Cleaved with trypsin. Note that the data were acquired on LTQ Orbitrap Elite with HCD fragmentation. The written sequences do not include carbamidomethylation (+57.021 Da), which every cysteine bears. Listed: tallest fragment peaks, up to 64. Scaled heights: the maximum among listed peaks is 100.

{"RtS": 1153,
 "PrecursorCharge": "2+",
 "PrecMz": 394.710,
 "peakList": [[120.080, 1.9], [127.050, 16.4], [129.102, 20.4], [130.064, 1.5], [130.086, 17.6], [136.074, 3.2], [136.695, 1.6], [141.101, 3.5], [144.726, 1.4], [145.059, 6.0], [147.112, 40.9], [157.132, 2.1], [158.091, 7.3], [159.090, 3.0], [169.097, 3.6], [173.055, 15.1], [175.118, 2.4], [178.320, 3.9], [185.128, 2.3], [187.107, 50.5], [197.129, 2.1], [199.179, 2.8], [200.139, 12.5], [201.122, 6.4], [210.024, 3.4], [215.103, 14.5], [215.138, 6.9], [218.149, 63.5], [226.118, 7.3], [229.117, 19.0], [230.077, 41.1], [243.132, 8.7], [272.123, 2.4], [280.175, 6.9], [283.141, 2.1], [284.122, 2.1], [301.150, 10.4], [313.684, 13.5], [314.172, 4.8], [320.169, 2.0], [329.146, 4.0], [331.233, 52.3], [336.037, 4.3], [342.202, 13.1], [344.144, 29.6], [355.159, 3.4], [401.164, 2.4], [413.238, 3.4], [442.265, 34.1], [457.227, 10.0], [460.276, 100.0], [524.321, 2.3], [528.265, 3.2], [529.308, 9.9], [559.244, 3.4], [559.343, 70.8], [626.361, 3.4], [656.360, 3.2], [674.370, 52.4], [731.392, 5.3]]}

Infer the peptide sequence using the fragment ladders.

The precursor, m/z 394.710 with charge state 2+, has neutral mass 787.405 Da.

y ions in order from the C-terminus, measured from water plus a proton (19.018):
y1 147.112: +128.094 = K
y2 218.149: +71.037 = A
y3 331.233: +113.084 = L/I
y4 460.276: +129.043 = E
y5 559.343: +99.067 = V
y6 674.370: +115.027 = D
y7 731.392: +57.022 = G
The gap from the last y ion to the whole peptide (MH+) is 57.02, which corresponds to G

We read the b series from the N-terminus, starting from a proton (1.007):
b? 230.077: +229.070 = perhaps D + N (order unknown)
b? 329.146: +99.069 = V

The assignment is GGDVELAK, and calculation gives its mass as 787.408 Da. The ladders do not distinguish L from I.

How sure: 99%
Ions assigned: y1-H2O 129.102, y1-NH3 130.086, internal GD-CO 145.059, y1 147.112, internal LA-CO 157.132, internal GD 173.055, internal LA 185.128, internal DV-CO 187.107, y2-H2O 200.139, y2-NH3 201.122, internal DV 215.103, internal EL-CO 215.138, y2 218.149, internal VE 229.117, b3 230.077, internal EL 243.132, internal GDV 272.123, y5^2 280.175, a4 301.150, internal ELA 314.172, b4 329.146, y3 331.233, internal VEL 342.202, internal DVE 344.144, internal GDVE 401.164, internal VELA 413.238, y4-H2O 442.265, internal DVEL 457.227, y4 460.276, y5 559.343, y6-H2O 656.360, y6 674.370, y7 731.392